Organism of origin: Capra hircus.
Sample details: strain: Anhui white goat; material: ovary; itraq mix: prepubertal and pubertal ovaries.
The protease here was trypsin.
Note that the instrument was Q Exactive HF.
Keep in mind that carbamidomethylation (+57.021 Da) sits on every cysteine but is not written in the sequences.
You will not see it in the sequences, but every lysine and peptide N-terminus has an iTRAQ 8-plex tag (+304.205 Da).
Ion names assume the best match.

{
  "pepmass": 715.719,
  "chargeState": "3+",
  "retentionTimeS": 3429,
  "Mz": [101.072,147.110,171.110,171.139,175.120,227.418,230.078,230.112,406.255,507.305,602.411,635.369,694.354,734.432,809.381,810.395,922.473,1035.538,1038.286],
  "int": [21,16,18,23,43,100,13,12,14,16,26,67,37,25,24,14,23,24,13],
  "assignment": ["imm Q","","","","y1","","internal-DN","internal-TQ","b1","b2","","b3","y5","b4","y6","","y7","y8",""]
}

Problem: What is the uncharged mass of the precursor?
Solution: Computed: 2144.135 Da. Method: (m/z − 1.00728) × 3.

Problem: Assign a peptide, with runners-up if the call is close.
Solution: TTQVTQFILDNYIER
Probability correct: 0.99

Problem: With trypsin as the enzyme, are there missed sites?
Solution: No missed cleavages.

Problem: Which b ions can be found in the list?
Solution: b1, b2, b3 and b4.